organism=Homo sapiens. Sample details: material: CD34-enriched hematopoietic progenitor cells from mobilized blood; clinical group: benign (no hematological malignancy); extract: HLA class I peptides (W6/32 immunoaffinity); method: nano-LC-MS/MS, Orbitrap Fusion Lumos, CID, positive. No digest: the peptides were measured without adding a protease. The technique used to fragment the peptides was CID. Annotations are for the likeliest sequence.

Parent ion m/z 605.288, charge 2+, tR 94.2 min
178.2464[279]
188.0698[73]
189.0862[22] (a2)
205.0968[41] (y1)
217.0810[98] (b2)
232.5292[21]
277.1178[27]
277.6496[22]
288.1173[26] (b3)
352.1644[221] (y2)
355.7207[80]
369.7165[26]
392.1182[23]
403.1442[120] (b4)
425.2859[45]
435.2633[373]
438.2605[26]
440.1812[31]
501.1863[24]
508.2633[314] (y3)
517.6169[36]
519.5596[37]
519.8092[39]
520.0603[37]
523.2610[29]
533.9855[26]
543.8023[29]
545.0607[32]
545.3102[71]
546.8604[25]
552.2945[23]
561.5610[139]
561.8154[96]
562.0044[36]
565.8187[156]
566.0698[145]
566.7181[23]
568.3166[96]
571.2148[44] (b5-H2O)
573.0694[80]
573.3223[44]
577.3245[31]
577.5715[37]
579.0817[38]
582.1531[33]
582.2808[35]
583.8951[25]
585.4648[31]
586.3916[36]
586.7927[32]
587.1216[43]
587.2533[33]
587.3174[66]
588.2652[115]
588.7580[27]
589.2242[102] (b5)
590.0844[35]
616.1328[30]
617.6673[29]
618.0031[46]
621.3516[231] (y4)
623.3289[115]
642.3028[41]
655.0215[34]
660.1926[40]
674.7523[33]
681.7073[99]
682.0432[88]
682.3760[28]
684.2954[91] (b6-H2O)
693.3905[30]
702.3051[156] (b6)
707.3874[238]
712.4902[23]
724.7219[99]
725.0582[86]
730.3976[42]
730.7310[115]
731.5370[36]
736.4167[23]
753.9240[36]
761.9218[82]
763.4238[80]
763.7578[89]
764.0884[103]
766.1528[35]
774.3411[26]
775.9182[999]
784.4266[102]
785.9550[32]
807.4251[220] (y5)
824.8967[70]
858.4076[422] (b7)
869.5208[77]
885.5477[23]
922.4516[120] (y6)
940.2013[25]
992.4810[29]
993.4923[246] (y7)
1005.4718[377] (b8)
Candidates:
1. SEADWLRFW | 0.99
Modifications: none
Calculated monoisotopic mass: 1208.5615 Da
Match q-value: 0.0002
From protein: Zinc finger transcription factor Trps1 (TRPS1, Q9UHF7)
Location: 1106-1114
Measured neutral mass: 1208.561 Da
Order not shown by the fragments: S1-E2